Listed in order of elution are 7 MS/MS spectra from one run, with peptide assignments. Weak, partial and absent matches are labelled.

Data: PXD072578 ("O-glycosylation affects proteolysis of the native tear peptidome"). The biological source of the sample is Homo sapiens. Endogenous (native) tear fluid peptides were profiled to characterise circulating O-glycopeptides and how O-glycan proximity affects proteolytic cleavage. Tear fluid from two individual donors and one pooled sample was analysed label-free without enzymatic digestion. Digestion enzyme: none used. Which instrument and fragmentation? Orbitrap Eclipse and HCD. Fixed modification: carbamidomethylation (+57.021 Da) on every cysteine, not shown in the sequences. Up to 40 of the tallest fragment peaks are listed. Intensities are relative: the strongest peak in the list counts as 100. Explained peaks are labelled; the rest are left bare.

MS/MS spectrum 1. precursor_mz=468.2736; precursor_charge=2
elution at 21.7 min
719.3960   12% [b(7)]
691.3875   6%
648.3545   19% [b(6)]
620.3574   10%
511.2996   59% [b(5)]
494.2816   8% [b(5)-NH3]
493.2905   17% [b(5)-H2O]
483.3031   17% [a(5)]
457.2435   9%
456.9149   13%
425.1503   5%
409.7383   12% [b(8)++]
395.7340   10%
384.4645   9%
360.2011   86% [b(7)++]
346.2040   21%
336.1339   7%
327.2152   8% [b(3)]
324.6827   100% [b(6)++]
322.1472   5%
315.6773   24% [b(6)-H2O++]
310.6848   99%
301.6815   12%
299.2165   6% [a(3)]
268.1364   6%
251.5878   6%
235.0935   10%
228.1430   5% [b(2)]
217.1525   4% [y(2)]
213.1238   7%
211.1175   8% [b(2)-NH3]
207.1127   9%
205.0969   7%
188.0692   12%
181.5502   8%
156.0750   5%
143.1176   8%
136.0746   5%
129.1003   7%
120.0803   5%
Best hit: ARVPSHAVV
Probability: 0.90
Calculated mass: 934.5348 Da | Error: -2.4 ppm | Cleavages seen: 6 of 8 | Source protein: Lactotransferrin (LTF, P02788) | Residues whose order the peaks leave open: A1-R2, P4-S5

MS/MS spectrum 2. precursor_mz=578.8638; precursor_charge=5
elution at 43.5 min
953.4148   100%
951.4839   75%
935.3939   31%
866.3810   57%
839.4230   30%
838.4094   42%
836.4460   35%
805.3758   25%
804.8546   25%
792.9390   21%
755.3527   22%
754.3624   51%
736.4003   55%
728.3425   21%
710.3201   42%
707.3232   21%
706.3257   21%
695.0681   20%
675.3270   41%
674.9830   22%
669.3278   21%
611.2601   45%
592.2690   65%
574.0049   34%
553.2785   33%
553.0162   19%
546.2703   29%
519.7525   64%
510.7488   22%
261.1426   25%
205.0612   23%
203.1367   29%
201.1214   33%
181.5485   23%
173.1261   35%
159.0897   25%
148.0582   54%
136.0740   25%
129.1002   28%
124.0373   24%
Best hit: not identified

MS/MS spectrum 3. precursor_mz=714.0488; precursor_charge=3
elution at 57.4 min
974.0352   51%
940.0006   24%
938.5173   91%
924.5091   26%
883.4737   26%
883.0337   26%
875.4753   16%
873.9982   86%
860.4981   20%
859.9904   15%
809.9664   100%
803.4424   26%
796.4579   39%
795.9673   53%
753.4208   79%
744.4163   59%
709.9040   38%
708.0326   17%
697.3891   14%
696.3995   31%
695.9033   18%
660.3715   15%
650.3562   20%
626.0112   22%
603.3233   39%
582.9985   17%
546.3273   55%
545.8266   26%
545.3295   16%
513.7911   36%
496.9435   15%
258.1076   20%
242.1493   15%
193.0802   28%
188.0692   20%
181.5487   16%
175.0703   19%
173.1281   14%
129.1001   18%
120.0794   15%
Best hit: not identified

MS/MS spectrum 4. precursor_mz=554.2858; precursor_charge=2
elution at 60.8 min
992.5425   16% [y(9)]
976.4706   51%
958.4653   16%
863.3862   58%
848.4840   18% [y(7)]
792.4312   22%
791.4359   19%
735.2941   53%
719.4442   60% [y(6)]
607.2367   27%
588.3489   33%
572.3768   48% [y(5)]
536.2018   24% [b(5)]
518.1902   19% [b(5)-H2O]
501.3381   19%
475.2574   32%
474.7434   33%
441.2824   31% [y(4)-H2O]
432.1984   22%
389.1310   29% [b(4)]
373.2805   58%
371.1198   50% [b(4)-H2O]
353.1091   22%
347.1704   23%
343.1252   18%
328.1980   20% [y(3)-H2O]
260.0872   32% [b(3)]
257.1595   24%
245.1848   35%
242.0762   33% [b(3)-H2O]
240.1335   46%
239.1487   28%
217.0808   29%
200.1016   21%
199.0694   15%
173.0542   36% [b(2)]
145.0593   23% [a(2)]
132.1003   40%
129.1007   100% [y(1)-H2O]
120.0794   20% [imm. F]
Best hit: DGSEFLLQAK
Probability: 0.90
Calculated mass: 1106.5608 Da | Error: -3.4 ppm | Cleavages seen: 5 of 9 | Residues whose order the peaks leave open: L6-K10

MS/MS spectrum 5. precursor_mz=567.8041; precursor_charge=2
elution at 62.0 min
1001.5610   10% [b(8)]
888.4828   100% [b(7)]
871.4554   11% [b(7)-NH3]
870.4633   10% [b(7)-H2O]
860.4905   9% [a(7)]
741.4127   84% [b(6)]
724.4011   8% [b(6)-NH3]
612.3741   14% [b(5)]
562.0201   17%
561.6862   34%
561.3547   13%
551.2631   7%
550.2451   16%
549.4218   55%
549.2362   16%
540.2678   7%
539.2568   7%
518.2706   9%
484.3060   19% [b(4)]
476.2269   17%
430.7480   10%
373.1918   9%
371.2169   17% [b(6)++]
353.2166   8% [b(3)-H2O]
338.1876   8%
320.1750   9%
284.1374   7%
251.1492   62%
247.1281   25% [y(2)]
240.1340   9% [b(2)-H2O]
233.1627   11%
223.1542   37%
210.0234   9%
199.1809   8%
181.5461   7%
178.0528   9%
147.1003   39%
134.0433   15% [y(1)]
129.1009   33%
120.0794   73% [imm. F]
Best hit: KELLQEFID
Probability: 0.95
Calculated mass: 1133.5968 Da | Error: -2.8 ppm | Cleavages seen: 5 of 8 | Residues whose order the peaks leave open: K1-L4

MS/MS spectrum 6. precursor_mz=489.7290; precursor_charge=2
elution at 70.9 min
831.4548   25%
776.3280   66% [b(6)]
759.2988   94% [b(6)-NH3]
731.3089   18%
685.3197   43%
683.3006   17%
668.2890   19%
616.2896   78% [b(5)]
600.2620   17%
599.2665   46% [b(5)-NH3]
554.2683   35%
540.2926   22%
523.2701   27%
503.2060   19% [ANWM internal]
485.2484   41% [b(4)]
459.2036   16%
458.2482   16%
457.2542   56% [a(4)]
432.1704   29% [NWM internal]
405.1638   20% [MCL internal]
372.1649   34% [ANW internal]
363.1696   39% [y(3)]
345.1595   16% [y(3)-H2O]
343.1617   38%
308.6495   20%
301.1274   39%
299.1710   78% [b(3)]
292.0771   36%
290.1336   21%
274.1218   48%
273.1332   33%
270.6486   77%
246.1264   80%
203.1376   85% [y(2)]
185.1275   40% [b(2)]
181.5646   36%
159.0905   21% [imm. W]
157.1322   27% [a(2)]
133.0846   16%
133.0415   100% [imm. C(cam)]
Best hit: LANWMCLA
Probability: 0.80

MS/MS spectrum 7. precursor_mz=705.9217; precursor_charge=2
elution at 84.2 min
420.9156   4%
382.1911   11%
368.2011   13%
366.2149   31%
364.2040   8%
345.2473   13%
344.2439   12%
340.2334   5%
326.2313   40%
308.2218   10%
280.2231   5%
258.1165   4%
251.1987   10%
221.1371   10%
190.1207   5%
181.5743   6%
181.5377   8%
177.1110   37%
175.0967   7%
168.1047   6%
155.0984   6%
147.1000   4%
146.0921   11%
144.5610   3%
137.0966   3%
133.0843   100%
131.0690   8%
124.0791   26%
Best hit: not identified